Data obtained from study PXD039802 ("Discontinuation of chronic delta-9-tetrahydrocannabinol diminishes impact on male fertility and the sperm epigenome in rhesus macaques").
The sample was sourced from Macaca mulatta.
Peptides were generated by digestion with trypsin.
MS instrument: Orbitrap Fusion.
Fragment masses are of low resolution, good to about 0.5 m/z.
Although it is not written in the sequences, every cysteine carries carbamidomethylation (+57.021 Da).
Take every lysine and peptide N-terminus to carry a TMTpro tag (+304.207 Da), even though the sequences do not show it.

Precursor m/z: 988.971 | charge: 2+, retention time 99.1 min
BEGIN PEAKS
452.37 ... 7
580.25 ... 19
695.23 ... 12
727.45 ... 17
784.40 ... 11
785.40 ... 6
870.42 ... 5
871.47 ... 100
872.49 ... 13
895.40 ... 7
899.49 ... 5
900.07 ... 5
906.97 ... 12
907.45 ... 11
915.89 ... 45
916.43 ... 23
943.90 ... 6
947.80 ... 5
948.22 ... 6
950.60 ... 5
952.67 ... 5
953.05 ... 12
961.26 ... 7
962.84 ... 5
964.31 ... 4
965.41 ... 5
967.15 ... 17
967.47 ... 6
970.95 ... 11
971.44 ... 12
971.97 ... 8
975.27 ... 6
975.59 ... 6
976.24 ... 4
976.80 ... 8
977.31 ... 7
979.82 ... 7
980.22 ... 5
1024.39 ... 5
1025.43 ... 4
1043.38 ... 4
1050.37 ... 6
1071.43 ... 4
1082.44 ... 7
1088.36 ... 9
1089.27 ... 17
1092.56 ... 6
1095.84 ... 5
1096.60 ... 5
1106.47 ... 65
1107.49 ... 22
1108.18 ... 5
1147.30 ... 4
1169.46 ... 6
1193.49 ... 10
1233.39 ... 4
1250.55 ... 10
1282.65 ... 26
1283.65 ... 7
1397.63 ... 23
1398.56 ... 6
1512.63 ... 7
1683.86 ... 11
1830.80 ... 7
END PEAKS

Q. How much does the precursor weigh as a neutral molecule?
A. 1975.927 Da = 2 × (m/z − 1.00728).

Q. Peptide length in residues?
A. Residues: 16.

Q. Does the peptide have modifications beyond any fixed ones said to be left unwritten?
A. No.

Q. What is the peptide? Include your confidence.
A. FQFGSPGGSIDDGNFQ, 0.99

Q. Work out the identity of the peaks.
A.
- b_1, 452.37
- y_5 or b_2, 580.25
- y_6, 695.23
- b_3, 727.45
- b_4, 784.40
- b_4 isotope, 785.40
- b_5, 871.47
- b_5 isotope, 872.49
- y_8, 895.40
- b_6-H2O, 950.60
- b_8, 1082.44
- y_11-H2O, 1088.36
- y_11, 1106.47
- y_11 isotope, 1107.49
- b_9, 1169.46
- y_12, 1193.49
- y_13, 1250.55
- b_10, 1282.65
- b_10 isotope, 1283.65
- y_14, 1397.63
- y_14 isotope, 1398.56
- b_12, 1512.63
- b_14, 1683.86
- b_15, 1830.80

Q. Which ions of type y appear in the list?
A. y6, y8, y11, y12, y13 and y14.

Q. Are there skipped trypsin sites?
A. Zero.